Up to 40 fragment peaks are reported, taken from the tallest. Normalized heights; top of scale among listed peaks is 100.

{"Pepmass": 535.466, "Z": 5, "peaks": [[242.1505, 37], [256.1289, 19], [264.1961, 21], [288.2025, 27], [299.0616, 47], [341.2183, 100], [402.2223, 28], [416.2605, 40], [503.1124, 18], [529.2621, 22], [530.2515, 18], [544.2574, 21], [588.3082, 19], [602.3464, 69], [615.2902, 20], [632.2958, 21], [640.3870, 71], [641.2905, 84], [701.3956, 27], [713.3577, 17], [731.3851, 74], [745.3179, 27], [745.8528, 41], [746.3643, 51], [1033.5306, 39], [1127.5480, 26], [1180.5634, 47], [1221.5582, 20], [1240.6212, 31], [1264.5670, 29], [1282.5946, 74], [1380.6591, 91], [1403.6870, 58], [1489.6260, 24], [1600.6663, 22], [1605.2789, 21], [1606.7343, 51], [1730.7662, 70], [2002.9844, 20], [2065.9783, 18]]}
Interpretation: LQVEHPVTEM(+15.99)IVGQDLVEWQIR and a calcium ion in place of two protons (+37.947 Da), position not fixed by the fragments
Confidence in the match: good, 90%
Alternatives: n/a
Observed mass: 2672.294 Da
Ion assignments:
ion	m/z
b3	341.2183
y11	1380.6591
y10(2+)	641.2905
y5	731.3851
b15	1730.7662
y4	602.3464
b10	1180.5634
y3	416.2605
b9	1033.5306
b2	242.1505
y10-NH3	1264.5670
b7(2+)	402.2223
y2	288.2025
y10-H2O(2+)	632.2958
y17-CH4SO	2002.9844

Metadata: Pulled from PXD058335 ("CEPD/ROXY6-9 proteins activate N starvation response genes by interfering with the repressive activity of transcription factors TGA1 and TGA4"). The specimen is from Arabidopsis thaliana. Conditions of this sample: strain: Col-0; material: root; treatment: biotin 150 µM, 1 h; extract: streptavidin pull-down of biotinylated proteins. The sample was digested using trypsin. Run on Q Exactive HF. Fragments with a clear isotope pattern were recalculated as singly charged ions.